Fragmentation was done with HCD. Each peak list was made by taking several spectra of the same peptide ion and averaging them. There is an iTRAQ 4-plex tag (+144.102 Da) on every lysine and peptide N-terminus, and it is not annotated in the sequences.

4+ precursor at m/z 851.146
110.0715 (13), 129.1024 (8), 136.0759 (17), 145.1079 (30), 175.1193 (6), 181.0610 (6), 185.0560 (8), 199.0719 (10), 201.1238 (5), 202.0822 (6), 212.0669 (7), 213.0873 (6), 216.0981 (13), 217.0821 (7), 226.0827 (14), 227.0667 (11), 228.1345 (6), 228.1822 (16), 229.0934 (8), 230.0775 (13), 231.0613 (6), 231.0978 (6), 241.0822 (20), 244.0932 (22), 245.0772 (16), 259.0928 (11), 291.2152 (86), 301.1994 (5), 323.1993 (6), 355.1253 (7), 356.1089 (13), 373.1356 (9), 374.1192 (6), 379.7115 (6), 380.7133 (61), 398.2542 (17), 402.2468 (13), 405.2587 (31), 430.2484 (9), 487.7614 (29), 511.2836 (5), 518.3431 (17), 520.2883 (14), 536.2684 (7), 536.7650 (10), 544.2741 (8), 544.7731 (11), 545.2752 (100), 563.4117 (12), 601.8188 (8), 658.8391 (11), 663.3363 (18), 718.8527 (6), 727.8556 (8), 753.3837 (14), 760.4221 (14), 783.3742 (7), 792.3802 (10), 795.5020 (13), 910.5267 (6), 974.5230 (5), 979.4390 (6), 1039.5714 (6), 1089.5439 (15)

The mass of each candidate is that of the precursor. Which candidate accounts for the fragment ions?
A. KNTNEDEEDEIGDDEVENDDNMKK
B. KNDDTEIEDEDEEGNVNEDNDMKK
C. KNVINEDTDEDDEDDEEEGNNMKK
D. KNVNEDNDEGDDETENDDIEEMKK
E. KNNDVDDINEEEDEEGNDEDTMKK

Chosen: E (KNNDVDDINEEEDEEGNDEDTMKK). The number of matched b and y ions is 2 for A, 3 for B, 3 for C, 2 for D and 20 for E.

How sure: 99%
Peaks accounted for:
m/z 291.2152: y1
m/z 563.4117: y2
m/z 795.5020: y4
m/z 398.2542: y4 2+
m/z 910.5267: y5
m/z 1039.5714: y6
m/z 520.2883: y6 2+
m/z 663.3363: y9 2+
m/z 727.8556: y10 2+
m/z 792.3802: y11 2+
m/z 323.1993: b3 2+
m/z 760.4221: b4
m/z 380.7133: b4 2+
m/z 430.2484: b5 2+
m/z 974.5230: b6
m/z 487.7614: b6 2+
m/z 1089.5439: b7
m/z 545.2752: b7 2+
m/z 601.8188: b8 2+
m/z 658.8391: b9 2+
m/z 511.2836: y6-H2O 2+
m/z 718.8527: y10-H2O 2+
m/z 783.3742: y11-H2O 2+
m/z 536.2684: b7-H2O 2+
m/z 536.7650: b7-NH3 2+
m/z 199.0719: internal DT-H2O
m/z 202.0822: internal ND-CO
m/z 216.0981: internal NE-CO
m/z 217.0821: internal DT
m/z 226.0827: internal NE-H2O
m/z 227.0667: internal ED-H2O
m/z 228.1345: internal IN
m/z 229.0934: internal NN
m/z 230.0775: internal ND
m/z 231.0613: internal DD
m/z 231.0978: internal EE-CO
m/z 241.0822: internal EE-H2O
m/z 244.0932: internal NE
m/z 245.0772: internal ED
m/z 259.0928: internal EE
m/z 355.1253: internal NEE-H2O
m/z 356.1089: internal EED-H2O
m/z 373.1356: internal NEE
m/z 374.1192: internal EED
m/z 145.1079: intact tag